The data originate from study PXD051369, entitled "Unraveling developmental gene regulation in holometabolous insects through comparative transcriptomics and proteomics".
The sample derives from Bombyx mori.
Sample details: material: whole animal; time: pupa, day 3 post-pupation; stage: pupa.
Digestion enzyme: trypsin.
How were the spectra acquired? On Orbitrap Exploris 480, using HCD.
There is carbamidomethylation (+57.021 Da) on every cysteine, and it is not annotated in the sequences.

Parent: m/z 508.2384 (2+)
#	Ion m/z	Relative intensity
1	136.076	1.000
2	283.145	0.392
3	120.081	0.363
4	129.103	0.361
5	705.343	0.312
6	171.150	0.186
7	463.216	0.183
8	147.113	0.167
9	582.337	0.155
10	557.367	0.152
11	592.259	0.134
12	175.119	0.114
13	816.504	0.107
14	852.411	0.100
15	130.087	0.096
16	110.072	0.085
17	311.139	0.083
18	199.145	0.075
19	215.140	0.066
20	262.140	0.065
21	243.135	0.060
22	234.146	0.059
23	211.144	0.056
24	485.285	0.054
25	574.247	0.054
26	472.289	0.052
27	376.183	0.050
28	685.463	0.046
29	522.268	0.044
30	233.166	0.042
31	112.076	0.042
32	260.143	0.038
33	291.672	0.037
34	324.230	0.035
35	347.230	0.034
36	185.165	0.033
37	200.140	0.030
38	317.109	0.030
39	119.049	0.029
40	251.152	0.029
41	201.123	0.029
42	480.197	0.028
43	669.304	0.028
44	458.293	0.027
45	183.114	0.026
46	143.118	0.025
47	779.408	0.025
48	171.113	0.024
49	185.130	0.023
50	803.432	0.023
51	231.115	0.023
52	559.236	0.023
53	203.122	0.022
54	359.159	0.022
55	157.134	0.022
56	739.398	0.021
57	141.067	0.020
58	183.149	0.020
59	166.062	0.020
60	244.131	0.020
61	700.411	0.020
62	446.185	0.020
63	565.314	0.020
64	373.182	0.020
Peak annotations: 147.113 -> y1, 262.140 -> y2, 376.183 -> y3, 463.216 -> y4, 592.259 -> y5, 705.343 -> y6, 852.411 -> y7, 311.139 -> b2, 129.103 -> y1-H2O, 130.087 -> y1-NH3, 244.131 -> y2-H2O, 359.159 -> y3-NH3, 446.185 -> y4-NH3, 574.247 -> y5-H2O, 283.145 -> a2, 215.140 -> internal-LE-CO, 243.135 -> internal-LE, 317.109 -> internal-SND, 120.081 -> immonium F, 136.076 -> immonium Y
Top candidate: YFLESNDK
Estimated probability: 0.90
Theoretical neutral mass: 1014.4658 Da
Precursor error: -3.5 ppm
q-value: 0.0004
Residues whose order the peaks leave open: none
Another precursor seems to contribute: VVMKPLISK/2 at m/z 507.82, with 199.145 -> b2, 234.146 -> y2, 347.230 -> y3, 557.367 -> y5, 685.463 -> y6, 816.504 -> y7